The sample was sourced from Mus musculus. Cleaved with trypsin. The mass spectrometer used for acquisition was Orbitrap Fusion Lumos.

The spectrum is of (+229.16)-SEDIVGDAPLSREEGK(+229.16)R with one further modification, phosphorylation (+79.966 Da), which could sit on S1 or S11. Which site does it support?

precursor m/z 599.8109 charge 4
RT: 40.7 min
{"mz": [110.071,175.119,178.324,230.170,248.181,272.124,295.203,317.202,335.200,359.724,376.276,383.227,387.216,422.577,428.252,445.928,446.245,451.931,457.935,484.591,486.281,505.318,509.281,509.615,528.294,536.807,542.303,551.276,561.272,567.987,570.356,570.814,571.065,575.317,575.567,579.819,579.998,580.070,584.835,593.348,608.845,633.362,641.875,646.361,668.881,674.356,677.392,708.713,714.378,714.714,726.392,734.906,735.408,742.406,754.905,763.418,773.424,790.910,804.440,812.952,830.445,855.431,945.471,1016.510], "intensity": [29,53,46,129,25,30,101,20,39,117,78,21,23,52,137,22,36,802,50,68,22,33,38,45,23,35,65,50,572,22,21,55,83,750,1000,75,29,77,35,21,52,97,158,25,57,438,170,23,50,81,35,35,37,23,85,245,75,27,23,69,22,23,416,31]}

Ion evidence (b3 at 561.272, b4 at 674.356 and b7 at 945.471) fits S11, not S1. S11 is the site: (+229.16)-SEDIVGDAPLS(+79.97)REEGK(+229.16)R.

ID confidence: 99%
Annotation:
175.119  y1 +R
295.203  y3^2 +GK(+229.16)
359.724  y4^2 +E
335.200  y6^3 +RE
484.591  y10^3
317.202  b1 +(+229.16)-S
446.245  b2 +E
561.272  b3 +D
674.356  b4 +I
773.424  b5 +V
830.445  b6 +G
945.471  b7 +D
1016.510  b8 +A
536.807  y7-H3PO4^2
593.348  y8-H3PO4^2
641.875  y9-H3PO4^2
677.392  y10-H3PO4^2
734.906  y11-H3PO4^2
763.418  y12-H3PO4^2
812.952  y13-H3PO4^2
790.910  b13-H3PO4^2
855.431  b14-H3PO4^2
646.361  a4
575.317  prec-H3PO4^4
272.124  int. VGD
230.170  tag ion
575.567  prec-H3PO4^4 isotope
735.408  y11-H3PO4^2 isotope